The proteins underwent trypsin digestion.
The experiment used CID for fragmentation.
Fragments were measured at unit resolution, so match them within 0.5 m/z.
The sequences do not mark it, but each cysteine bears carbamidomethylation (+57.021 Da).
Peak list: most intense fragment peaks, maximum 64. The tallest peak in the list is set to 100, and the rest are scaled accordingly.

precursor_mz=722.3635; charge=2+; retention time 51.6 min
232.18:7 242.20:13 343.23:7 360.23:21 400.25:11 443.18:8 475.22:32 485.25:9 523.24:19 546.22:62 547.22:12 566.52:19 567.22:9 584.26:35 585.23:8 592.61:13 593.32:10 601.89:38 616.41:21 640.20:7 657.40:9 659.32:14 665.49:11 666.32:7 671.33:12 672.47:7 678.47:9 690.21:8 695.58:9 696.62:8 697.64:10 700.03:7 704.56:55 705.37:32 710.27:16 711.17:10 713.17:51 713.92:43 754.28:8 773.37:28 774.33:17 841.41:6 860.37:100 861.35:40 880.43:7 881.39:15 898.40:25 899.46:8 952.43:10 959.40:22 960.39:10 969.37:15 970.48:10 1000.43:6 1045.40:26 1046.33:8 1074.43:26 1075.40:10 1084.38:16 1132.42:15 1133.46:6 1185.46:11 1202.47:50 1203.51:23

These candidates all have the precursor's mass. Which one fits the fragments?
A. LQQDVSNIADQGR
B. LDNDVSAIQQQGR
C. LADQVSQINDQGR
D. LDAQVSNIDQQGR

Candidate A.

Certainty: 0.99
Labelled peaks: y8 (860.37), y5 (546.22), prec-H2O^2 (713.17), y11 (1202.47), y8 M+1 (861.35), y11^2 (601.89), b5 (584.26), y4 (475.22), y7 (773.37), y10 (1074.43), b8 (898.40), y11 M+1 (1203.51), y9 (959.40), y3 (360.23), y7 M+1 (774.33), b10 (1084.38), b8-NH3 (881.39), b9 (969.37), y6 (659.32), b2 (242.20), b6 (671.33), y5 M+1 (547.22), y11-NH3 (1185.46), y9 M+1 (960.39), y10 M+1 (1075.40), b9 M+1 (970.48), b9-NH3 (952.43), b5-NH3 (567.22), b4 (485.25), b8 M+1 (899.46), b5 M+1 (585.23), b8-H2O (880.43), b6 M+1 (672.47), y2 (232.18), y3-NH3 (343.23)